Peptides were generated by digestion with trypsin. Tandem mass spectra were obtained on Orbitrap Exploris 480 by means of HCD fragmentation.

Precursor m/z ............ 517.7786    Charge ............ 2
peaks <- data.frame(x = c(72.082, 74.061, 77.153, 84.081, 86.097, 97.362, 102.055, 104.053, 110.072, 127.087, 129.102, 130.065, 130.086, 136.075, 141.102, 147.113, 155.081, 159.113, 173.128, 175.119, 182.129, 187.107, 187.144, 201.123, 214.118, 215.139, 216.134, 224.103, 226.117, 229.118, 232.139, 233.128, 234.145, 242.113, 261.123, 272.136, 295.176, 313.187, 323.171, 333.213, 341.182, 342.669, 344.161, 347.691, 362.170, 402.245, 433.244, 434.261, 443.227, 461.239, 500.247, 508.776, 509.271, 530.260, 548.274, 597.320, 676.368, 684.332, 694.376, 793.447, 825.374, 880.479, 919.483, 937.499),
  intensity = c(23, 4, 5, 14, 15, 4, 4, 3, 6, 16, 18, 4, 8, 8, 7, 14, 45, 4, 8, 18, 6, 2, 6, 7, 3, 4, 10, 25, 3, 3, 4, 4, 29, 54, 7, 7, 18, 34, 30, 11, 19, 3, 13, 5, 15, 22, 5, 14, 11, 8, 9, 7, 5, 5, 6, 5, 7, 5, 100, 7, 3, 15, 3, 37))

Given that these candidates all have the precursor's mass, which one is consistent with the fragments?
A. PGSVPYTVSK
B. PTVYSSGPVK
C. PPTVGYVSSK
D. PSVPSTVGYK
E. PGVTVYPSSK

Pick A, PGSVPYTVSK. A count of matched b and y ions gives 13 for A, 4 for B, 3 for C, 2 for D and 5 for E.

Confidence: very strong
Annotation: y6 (694.38) | b3 (242.11) | b2 (155.08) | y9 (937.50) | a4 (313.19) | b4-H2O (323.17) | y2 (234.15) | b3-H2O (224.10) | imm. V (72.08) | b4 (341.18) | y1-H2O (129.10) | a2 (127.09) | y8 (880.48) | internal-PYT (362.17) | y1 (147.11) | imm. K-NH3 (84.08) | y4 (434.26) | internal-PYT-H2O (344.16) | y3 (333.21) | y2-H2O (216.13) | internal-VPYT (461.24) | imm. Y (136.08) | internal-TV-CO (173.13) | y1-NH3 (130.09) | internal-TV (201.12) | internal-PY (261.12) | precursor-H2O++ (508.78) | y7 (793.45) | y6-H2O (676.37) | internal-PYTVS (548.27) | y5 (597.32) | y6++ (347.69) | b7-H2O (684.33) | precursor-NH3++ (509.27) | imm. T (74.06) | internal-PY-CO (233.13) | internal-SV-CO (159.11) | a3 (214.12) | y9-H2O (919.48) | internal-SV (187.11)